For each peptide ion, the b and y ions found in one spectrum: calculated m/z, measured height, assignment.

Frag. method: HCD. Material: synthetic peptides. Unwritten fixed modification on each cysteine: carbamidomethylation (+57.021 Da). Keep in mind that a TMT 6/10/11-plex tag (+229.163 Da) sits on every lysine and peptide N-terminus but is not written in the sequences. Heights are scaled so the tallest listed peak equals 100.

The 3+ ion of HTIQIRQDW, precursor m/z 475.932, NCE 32
184.118 10 b1++
205.097 9 y1
234.642 23 b2++
291.184 3 b3++
320.124 3 y2
355.213 10 b4++
367.229 59 b1
448.183 1 y3
468.277 91 b2
489.806 9 b6++
553.835 5 b7++
581.361 25 b3
604.284 25 y4
611.349 48 b8++
709.419 9 b4
717.368 47 y5
822.503 2 b5
845.426 100 y6
958.510 7 y7
1059.558 2 y8

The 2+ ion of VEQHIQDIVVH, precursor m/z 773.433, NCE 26
156.077 53 y1
255.145 39 y2
329.239 3 b1
354.214 13 y3
418.745 3 b5++
458.281 4 b2
467.298 8 y4
482.774 10 b6++
540.288 57 b7++
582.325 3 y5
586.340 4 b3
596.830 81 b8++
646.364 100 b9++
695.898 42 b10++
710.383 3 y6
723.399 7 b4
823.467 2 y7
836.483 11 b5
960.526 1 y8
964.541 4 b6
1079.568 14 b7
1192.652 12 b8
1291.721 26 b9
1390.789 23 b10

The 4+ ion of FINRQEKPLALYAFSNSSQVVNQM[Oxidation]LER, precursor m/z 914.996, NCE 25
175.119 9 y1
304.162 9 y2
403.695 5 y6++
417.246 7 y3
453.229 2 y7++
502.763 7 y8++
564.281 9 y4
566.793 5 y9++
590.366 2 b11+++
610.309 5 y10++
644.721 5 b12+++
653.825 2 y11++
668.400 21 b13+++
692.340 12 y5
710.846 2 y12++
717.422 23 b14+++
746.433 23 b15+++
754.362 5 y13++
784.447 21 b16+++
806.383 49 y6
813.458 40 b17+++
842.469 37 b18+++
885.155 72 b19+++
905.451 65 y7
918.178 100 b20+++
951.201 51 b21+++
966.577 7 b12++
989.215 12 b22+++
1002.096 12 b13++
1004.519 35 y8
1031.901 9 b23+++
1075.630 12 b14++
1118.608 7 b25+++
1132.578 19 y9
1161.622 12 b26+++
1176.167 9 b16++
1219.610 23 y10
1263.199 9 b18++
1306.642 9 y11
1327.229 7 b19++
1376.763 2 b20++
1420.685 5 y12
1507.717 5 y13

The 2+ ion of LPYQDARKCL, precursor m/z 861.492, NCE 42
292.133 4 y2
343.254 100 b1
438.768 13 y5++
440.307 6 b2
496.281 2 y6++
537.301 2 b7++
603.370 7 b3
649.390 22 y3
690.369 17 y9++
846.456 19 b5
876.529 77 y5
917.493 3 b6
991.556 6 y6
1073.594 3 b7
1119.614 4 y7
1282.677 6 y8
1379.730 52 y9

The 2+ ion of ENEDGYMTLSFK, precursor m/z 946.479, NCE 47
359.213 100 b1
376.276 61 y1
473.256 50 b2
523.344 24 y2
602.298 31 b3
610.376 25 y3
717.325 86 b4
723.460 7 y4
774.347 58 b5
824.508 4 y5
937.410 29 b6
1068.451 8 b7

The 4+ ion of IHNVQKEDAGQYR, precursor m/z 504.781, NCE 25
175.119 3 y1
240.660 12 b2++
297.682 68 b3++
338.182 1 y2
343.254 4 b1
347.216 48 b4++
393.585 21 b6+++
411.245 15 b5++
436.599 11 b7+++
441.900 2 y9+++
466.241 2 y3
474.942 27 b8+++
480.313 25 b2
498.621 8 b9+++
512.937 4 y11+++
517.628 1 b10+++
523.262 10 y4
560.314 2 b11+++
589.874 2 b6++
594.299 15 y5
598.317 47 y8++
614.669 1 b12+++
662.346 100 y9++
693.424 5 b4
709.326 11 y6
711.881 28 y10++
768.902 8 y11++
838.369 12 y7

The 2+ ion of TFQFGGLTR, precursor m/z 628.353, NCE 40
175.119 100 y1
276.167 6 y2
331.218 31 b1
446.272 4 y4
478.286 23 b2
503.294 13 y5
606.345 57 b3
650.362 16 y6
753.413 10 b4
778.421 12 y7
810.435 14 b5
867.456 41 b6
925.489 18 y8
980.540 9 b7

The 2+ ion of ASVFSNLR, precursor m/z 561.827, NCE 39
175.119 100 y1
288.203 13 y2
301.207 31 b1
388.239 34 b2
402.246 5 y3
487.308 67 b3
489.278 7 y4
634.376 40 b4
636.346 12 y5
721.408 25 b5
735.415 7 y6
822.447 21 y7
835.451 35 b6
948.535 10 b7

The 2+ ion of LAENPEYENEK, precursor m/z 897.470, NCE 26
343.254 62 b1
376.276 48 y1
414.291 42 b2
505.318 14 y2
543.334 76 b3
569.285 6 y7++
619.361 35 y3
657.377 100 b4
726.346 1 y10++
748.404 20 y4
754.430 4 b5
883.472 25 b6
911.467 24 y5
1040.510 6 y6
1046.536 12 b7
1137.562 70 y7
1175.578 15 b8
1251.605 33 y8
1289.621 5 b9
1380.648 16 y9
1418.664 13 b10
1451.685 26 y10

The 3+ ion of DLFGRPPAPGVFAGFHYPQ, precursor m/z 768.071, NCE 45
147.076 44 y1
244.129 100 y2
345.197 29 b1
407.193 6 y3
458.281 10 b2
542.311 4 b8++
605.350 9 b3
619.348 15 b10++
662.371 4 b4
668.882 20 b11++
742.417 31 b12++
777.935 26 b13++
806.446 52 b14++
818.472 7 b5
879.980 4 b15++
1611.885 4 b14

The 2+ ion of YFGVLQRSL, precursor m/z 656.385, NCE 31
219.134 15 y2
375.235 7 y3
393.234 51 b1
503.294 8 y4
540.302 24 b2
547.321 84 b7++
590.837 28 b8++
597.323 29 b3
616.378 14 y5
696.392 100 b4
715.446 7 y6
772.468 45 y7
809.476 77 b5
919.536 86 y8
937.534 33 b6

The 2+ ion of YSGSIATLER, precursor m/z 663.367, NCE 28
175.119 100 y1
304.162 5 y2
393.234 43 b1
417.246 5 y3
480.266 17 b2
518.293 5 y4
537.287 5 b3
589.330 7 y5
624.319 17 b4
702.414 7 y6
737.403 24 b5
789.446 5 y7
808.440 34 b6
846.468 20 y8
909.488 31 b7
933.500 46 y9
1022.572 15 b8
1151.615 51 b9

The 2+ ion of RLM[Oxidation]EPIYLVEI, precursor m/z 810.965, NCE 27
132.102 1 y1
261.145 5 y2
360.213 4 y3
473.297 1 y4
493.289 5 b6++
574.820 21 b7++
631.362 76 b8++
636.360 1 y5
680.897 89 b9++
745.418 100 b10++
775.433 5 b4
846.497 1 y7
985.570 6 b6
1148.634 6 b7
1261.718 8 b8
1360.786 8 b9